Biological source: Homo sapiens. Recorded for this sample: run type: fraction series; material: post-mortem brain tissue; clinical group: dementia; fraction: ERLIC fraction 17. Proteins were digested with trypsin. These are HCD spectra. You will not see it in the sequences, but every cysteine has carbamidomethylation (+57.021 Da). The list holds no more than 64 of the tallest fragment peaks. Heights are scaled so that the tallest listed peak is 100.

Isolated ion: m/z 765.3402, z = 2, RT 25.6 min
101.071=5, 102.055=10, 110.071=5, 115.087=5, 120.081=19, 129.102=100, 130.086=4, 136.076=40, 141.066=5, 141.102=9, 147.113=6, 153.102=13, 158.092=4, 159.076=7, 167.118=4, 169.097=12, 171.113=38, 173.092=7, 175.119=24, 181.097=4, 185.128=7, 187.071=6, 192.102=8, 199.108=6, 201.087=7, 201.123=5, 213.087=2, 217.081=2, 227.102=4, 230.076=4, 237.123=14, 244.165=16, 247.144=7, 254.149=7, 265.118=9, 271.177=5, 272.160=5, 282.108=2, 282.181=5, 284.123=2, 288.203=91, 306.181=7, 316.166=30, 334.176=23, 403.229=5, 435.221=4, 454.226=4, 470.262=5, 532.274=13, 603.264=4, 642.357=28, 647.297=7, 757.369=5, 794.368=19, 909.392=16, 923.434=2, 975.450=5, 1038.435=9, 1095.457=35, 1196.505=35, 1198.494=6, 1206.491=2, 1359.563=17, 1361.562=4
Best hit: [+42.0106]-KYTGEDFDEDLR
Conf.: 99%
Formula: C66H96N16O26
Precursor error: -1.5 ppm
Explained intensity: 60%
Cleavages seen: 11 of 11
Protein match: Cytoplasmic dynein 1 heavy chain 1 (DYNC1H1, Q14204)
Species: Homo sapiens
Observed mass: 1528.666 Da
Ion assignments:
102.055: immonium E
120.081: immonium F
136.076: immonium Y
141.066: int(TG-H2O)
158.092: y1-NH3
159.076: int(TG)
171.113: b1
175.119: y1
187.071: int(GE)
237.123: int(YT-CO)
265.118: int(YT)
271.177: y2-NH3
288.203: y2
306.181: a2
316.166: b2-H2O
334.176: b2
403.229: y3
435.221: b3
532.274: y4
647.297: y5
794.368: y6
909.392: y7
1038.435: y8
1095.457: y9
1196.505: y10
1359.563: y11